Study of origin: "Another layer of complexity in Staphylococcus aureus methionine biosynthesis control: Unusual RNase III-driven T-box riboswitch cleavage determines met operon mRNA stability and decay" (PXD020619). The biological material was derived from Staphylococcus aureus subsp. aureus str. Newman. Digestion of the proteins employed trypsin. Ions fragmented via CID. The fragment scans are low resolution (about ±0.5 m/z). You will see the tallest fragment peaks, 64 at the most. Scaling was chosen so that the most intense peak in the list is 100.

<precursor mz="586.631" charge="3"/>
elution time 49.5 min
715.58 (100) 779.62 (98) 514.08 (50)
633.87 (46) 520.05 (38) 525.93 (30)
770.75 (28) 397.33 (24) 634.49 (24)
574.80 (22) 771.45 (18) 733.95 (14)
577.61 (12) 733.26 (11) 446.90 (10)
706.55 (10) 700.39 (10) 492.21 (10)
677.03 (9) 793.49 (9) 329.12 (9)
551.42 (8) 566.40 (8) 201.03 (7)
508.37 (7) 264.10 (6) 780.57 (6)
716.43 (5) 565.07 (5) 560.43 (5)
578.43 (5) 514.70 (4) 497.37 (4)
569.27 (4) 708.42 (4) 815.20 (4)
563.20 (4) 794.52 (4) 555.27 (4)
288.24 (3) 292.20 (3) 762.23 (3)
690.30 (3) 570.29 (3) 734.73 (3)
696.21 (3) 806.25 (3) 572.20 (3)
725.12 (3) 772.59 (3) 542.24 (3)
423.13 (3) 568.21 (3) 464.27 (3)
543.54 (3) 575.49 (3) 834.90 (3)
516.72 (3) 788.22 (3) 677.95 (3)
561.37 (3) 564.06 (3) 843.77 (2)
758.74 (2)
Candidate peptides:
* AEQYSEGTVPLH[Carbamidomethyl]TLR	0.70
Annotated peaks:
715.58 (100) [y12(2+)] 779.62 (98) [y13(2+)] 514.08 (50) [none]
633.87 (46) [y11(2+)] 520.05 (38) [y13(3+)] 525.93 (30) [y9(2+)]
770.75 (28) [none] 397.33 (24) [y6(2+)] 634.49 (24) [none]
574.80 (22) [none] 771.45 (18) [none] 733.95 (14) [none]
577.61 (12) [none] 733.26 (11) [none] 446.90 (10) [y7(2+)]
706.55 (10) [y12-H2O(2+)] 700.39 (10) [none] 492.21 (10) [b4]
677.03 (9) [none] 793.49 (9) [y6] 329.12 (9) [b3]
551.42 (8) [none] 566.40 (8) [none] 201.03 (7) [b2]
508.37 (7) [none] 264.10 (6) [none] 780.57 (6) [none]
716.43 (5) [none] 565.07 (5) [none] 560.43 (5) [none]
578.43 (5) [none] 514.70 (4) [none] 497.37 (4) [y8(2+)]
569.27 (4) [none] 708.42 (4) [b6] 815.20 (4) [none]
563.20 (4) [none] 794.52 (4) [y6 13C] 555.27 (4) [none]
288.24 (3) [y2] 292.20 (3) [none] 762.23 (3) [none]
690.30 (3) [b6-H2O] 570.29 (3) [none] 734.73 (3) [none]
696.21 (3) [none] 806.25 (3) [none] 572.20 (3) [none]
725.12 (3) [none] 772.59 (3) [none] 542.24 (3) [none]
423.13 (3) [none] 568.21 (3) [none] 464.27 (3) [none]
543.54 (3) [none] 575.49 (3) [none] 834.90 (3) [none]
516.72 (3) [none] 788.22 (3) [none] 677.95 (3) [none]
561.37 (3) [none] 564.06 (3) [none] 843.77 (2) [none]
758.74 (2) [none]